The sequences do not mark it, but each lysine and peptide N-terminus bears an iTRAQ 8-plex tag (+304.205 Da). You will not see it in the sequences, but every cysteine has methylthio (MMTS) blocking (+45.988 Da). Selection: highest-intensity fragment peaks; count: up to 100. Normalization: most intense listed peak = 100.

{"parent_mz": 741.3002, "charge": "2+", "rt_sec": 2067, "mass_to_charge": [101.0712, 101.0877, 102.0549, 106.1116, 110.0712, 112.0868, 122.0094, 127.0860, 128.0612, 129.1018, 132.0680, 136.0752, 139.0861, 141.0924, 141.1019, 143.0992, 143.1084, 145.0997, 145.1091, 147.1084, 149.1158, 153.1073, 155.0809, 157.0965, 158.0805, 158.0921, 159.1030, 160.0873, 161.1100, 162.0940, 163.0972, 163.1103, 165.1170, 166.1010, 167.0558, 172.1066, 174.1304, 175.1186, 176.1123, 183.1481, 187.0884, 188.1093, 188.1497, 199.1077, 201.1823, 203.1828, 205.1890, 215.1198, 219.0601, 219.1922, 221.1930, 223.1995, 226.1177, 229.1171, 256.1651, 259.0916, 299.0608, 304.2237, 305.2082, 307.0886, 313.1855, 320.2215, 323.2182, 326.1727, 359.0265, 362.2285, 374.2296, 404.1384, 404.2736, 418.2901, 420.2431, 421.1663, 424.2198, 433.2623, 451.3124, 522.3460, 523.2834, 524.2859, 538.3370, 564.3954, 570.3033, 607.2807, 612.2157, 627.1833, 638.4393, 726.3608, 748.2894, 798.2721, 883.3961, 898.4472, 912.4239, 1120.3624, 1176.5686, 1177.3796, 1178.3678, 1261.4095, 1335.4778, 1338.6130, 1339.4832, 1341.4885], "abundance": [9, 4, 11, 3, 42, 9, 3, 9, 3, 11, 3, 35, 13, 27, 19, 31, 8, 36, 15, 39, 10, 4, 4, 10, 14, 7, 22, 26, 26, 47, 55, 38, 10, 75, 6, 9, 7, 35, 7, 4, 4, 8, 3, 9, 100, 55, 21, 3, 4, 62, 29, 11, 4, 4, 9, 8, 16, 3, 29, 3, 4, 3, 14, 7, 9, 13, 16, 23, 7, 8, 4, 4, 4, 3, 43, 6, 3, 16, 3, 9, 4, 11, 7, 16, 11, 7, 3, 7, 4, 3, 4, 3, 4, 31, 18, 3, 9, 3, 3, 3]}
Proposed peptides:
  GSNYEGCPCR [90%]
Modified residues: only the fixed ones
Mass error: -1.1 ppm
Bond coverage: 6 of 9
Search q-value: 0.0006
Source protein: Papilin (mig-6, A0A0V1E6Y2)
Organism: Trichinella pseudospiralis
Order not shown by the fragments: S2-Y4, P8-C9
Peak identities: 175.1186 y1, 421.1663 y3, 627.1833 y5, 1120.3624 y9, 362.2285 b1, 726.3608 b4, 912.4239 b6, 158.0921 y1-NH3, 307.0886 y2-NH3, 404.1384 y3-NH3, 102.0549 immonium E, 112.0868 immonium R-NH3, 136.0752 immonium Y, 305.2082 cleaved tag

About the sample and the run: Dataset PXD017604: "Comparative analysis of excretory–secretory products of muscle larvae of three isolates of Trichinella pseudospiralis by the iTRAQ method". Origin (species): Trichinella pseudospiralis. Experimental condition: material: excretory-secretory products of muscle larvae; time: muscle larva stage; isolates mixed: USA, Australia, Russia (2 channels each). Digestion protease: trypsin. Measurements were performed with Q Exactive as the instrument.